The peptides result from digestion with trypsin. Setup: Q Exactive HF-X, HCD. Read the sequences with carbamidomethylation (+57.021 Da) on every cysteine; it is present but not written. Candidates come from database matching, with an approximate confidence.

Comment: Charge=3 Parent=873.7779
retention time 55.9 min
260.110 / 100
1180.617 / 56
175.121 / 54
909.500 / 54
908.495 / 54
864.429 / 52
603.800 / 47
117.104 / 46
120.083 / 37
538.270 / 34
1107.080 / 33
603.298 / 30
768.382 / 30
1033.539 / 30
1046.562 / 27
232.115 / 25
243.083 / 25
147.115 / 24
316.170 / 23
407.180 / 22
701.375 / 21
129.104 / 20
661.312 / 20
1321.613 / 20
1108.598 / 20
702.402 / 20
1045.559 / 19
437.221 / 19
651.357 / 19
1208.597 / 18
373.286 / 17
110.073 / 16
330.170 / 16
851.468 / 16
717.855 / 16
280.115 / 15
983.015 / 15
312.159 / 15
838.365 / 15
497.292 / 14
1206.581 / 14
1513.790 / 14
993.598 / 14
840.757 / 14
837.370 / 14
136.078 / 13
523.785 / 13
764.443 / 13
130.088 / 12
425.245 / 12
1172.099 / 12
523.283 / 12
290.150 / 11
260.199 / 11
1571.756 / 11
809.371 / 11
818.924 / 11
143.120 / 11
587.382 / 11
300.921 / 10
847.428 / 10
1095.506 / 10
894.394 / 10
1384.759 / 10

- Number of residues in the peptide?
  21 residues in total.

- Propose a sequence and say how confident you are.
  VCFFTSNHIEYIDYKDVDLLK
ID confidence: 0.99
Other contenders: n/a

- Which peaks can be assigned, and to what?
  m/z 147.115: y(1)
m/z 260.199: y(2)
m/z 373.286: y(3)
m/z 587.382: y(5)
m/z 702.402: y(6)
m/z 497.292: y(8)^2
m/z 1108.598: y(9)
m/z 1384.759: y(11)
m/z 1513.790: y(12)
m/z 983.015: y(16)^2
m/z 1033.539: y(17)^2
m/z 1107.080: y(18)^2
m/z 1180.617: y(19)^2
m/z 840.757: y(20)^3
m/z 260.110: b(2)
m/z 407.180: b(3)
m/z 129.104: y(1)-18
m/z 130.088: y(1)-17
m/z 1172.099: y(19)-17^2
m/z 838.365: b(7)-18
m/z 232.115: a(2)
m/z 110.073: imm. H
m/z 120.083: imm. F
m/z 136.078: imm. Y